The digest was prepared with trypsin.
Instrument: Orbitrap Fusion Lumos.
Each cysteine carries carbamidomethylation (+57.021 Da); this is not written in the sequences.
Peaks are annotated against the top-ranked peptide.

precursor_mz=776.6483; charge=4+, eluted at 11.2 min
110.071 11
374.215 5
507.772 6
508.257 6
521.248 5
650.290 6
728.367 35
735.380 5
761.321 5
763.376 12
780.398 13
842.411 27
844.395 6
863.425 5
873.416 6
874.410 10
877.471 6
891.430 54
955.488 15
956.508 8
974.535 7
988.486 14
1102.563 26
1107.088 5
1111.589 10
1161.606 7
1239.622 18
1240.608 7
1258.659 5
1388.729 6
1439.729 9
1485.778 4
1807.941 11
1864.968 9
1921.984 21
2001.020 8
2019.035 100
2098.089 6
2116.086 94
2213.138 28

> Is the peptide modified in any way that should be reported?
No modifications to list.

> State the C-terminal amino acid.
R, arginine.

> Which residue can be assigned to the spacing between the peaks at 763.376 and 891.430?
The interval measures 128.054 and matches glutamine (Q), residue mass 128.059.

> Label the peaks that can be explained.
m/z 2019.035: y19
m/z 2116.086: y20
m/z 891.430: b8
m/z 728.367: y6
m/z 2213.138: y21
m/z 842.411: y7
m/z 1102.563: y9
m/z 1921.984: y18
m/z 1239.622: b12
m/z 955.488: y8
m/z 988.486: b9
m/z 763.376: b7
m/z 1807.941: y16
m/z 110.071: imm. H
m/z 874.410: b8-NH3
m/z 1864.968: b19
m/z 1439.729: y12
m/z 2001.020: y19-H2O
m/z 2098.089: y20-H2O
m/z 873.416: b8-H2O
m/z 650.290: b6
m/z 1107.088: y21²⁺
m/z 735.380: a7
m/z 521.248: b5
m/z 374.215: y3

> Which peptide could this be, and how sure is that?
  GPTQHELQPPPGGPGTLSLHFLNPQEAQR (prob. 99%)

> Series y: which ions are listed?
y3, y6, y7, y8, y9, y12, y16, y18, y19, y20 and y21.

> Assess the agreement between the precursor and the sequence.
The expected m/z is 776.6482, making the error +0.2 ppm.